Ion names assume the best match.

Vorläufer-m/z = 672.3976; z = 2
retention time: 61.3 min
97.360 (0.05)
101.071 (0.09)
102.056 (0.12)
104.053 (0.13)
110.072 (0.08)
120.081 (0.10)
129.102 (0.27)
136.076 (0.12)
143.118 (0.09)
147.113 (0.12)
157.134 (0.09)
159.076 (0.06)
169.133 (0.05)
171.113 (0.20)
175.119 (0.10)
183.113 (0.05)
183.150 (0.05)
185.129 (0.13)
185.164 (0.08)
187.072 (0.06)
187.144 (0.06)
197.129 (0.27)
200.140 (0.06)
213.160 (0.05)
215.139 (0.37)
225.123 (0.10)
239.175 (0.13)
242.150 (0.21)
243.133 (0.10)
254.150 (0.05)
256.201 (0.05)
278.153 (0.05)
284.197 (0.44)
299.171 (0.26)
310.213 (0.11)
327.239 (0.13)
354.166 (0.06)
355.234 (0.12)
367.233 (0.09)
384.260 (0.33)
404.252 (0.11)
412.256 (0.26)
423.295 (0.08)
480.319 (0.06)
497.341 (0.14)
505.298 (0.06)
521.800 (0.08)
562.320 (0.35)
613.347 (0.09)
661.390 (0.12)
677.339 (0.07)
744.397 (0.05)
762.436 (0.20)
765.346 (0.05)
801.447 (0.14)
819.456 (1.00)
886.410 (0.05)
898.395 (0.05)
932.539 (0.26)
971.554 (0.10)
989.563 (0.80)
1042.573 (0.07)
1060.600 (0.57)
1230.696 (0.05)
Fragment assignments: y1-H2O+ = 129.102 | a2+ = 143.118 | y1+ = 147.113 | int(IA-CO) = 157.134 | int(GT) = 159.076 | b2+ = 171.113 | int(IA) = 185.129 | int(GIA) = 242.150 | a3+ = 256.201 | b3+ = 284.197 | int(GIAG) = 299.171 | a4+ = 327.239 | b4+ = 355.234 | a5+ = 384.260 | y4+ = 404.252 | b5+ = 412.256 | y5+ = 505.298 | y12-H2O++ = 521.800 | y6+ = 562.320 | y7+ = 661.390 | y8+ = 762.436 | y9-H2O+ = 801.447 | y9+ = 819.456 | y10+ = 932.539 | y11-H2O+ = 971.554 | y11+ = 989.563 | y12+ = 1060.600 | y14+ = 1230.696
Peptide call: LGIAGLGTVGTGTVK (confidence 99%)
Molecular formula: C59H106N16O19
Intensity explained: 67%
Protein: Homoserine dehydrogenase (Pden_3678, A1B8A1)
Observed mass: 1342.781 Da

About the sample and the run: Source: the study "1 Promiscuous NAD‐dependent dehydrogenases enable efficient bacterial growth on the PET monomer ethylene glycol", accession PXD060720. The biological source of the sample is Paracoccus denitrificans SD1. enzyme=trypsin. Tandem mass spectra were obtained on Orbitrap Exploris 480 by means of HCD fragmentation.